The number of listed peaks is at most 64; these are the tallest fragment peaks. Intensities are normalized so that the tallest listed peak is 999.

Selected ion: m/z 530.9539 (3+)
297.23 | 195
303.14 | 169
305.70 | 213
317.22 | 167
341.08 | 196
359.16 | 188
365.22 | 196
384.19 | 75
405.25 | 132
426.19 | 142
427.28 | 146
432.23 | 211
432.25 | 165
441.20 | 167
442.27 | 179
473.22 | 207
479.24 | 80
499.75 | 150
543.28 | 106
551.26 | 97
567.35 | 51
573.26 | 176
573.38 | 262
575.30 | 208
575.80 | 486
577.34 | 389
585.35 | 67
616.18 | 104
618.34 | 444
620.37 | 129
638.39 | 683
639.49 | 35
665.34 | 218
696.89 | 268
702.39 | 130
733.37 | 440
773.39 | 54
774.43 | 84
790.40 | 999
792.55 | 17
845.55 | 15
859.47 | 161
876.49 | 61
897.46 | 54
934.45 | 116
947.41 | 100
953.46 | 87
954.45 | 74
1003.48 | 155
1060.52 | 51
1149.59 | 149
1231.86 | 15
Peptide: AELKPVYGDSVDVAK, firm
PTMs: none
Molecular formula: C71H115N17O24
Bonds covered: 8 of 14
Precursor neutral mass: 1589.840 Da
Order not fixed by the main ion series: A1-K4, P5-V6, V13-K15
Matched peaks:
317.22,y3
359.16,GDSV internal
432.25,y4
442.27,b4
575.30,y11 2+
618.34,y6
620.37,b6-H2O
638.39,b6
733.37,y7
773.39,y8-NH3
790.40,y8
953.46,y9
1060.52,b10
1149.59,y11

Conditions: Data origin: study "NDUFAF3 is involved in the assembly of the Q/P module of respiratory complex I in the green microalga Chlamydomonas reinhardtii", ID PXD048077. The biological material was derived from Chlamydomonas reinhardtii. Proteins were cut into peptides with trypsin. Note that the instrument was Q Exactive.